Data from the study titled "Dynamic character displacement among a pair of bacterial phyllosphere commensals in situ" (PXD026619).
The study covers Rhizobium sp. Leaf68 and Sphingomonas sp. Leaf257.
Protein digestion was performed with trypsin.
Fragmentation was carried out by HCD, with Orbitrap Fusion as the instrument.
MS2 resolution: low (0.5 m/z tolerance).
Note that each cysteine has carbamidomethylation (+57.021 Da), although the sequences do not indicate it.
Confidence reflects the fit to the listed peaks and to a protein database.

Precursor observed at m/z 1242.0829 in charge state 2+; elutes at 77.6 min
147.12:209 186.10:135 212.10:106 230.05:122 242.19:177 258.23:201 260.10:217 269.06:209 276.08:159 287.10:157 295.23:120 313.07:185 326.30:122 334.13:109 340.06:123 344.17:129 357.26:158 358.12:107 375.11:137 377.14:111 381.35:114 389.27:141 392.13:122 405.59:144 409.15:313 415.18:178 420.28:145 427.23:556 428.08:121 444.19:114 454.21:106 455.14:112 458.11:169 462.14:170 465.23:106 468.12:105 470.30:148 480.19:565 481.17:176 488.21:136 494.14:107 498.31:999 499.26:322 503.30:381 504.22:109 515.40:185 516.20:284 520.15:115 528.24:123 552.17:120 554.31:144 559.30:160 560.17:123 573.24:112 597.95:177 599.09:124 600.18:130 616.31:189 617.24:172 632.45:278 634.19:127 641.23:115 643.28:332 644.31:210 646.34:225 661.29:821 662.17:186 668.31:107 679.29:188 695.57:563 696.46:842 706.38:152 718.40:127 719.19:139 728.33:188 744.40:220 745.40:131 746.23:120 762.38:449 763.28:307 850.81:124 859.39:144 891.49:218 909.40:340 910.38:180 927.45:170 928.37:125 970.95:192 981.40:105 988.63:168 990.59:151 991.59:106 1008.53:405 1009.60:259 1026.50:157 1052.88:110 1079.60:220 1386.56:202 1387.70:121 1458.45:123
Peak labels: [(147.12, "y1 +K"), (276.08, "y2 +E"), (389.27, "y3 +I"), (503.30, "y4 +N"), (632.45, "y5 +E"), (859.39, "y7 +NL"), (988.63, "y8 +E"), (1386.56, "y12"), (186.10, "b3 +GGA"), (287.10, "b4 +T"), (344.17, "b5 +G"), (516.20, "b7 +TA"), (679.29, "b8 +Y"), (927.45, "b10 +TF"), (1026.50, "b11 +V"), (269.06, "b4-H2O"), (326.30, "b5-H2O"), (427.23, "b6-H2O"), (498.31, "b7-H2O"), (661.29, "b8-H2O"), (762.38, "b9-H2O"), (909.40, "b10-H2O"), (1008.53, "b11-H2O"), (1079.60, "b12-H2O"), (488.21, "a7"), (428.08, "b6-H2O isotope"), (499.26, "b7-H2O isotope"), (504.22, "y4 isotope"), (662.17, "b8-H2O isotope"), (910.38, "b10-H2O isotope"), (928.37, "b10 isotope"), (1009.60, "b11-H2O isotope"), (1387.70, "y12 isotope")]
Candidate peptides: {"GGATGTAYTFVAPDDAENLENIEK": 0.99}
Error: +0.5 ppm | Intensity explained: 42% | Bonds covered: 15 of 23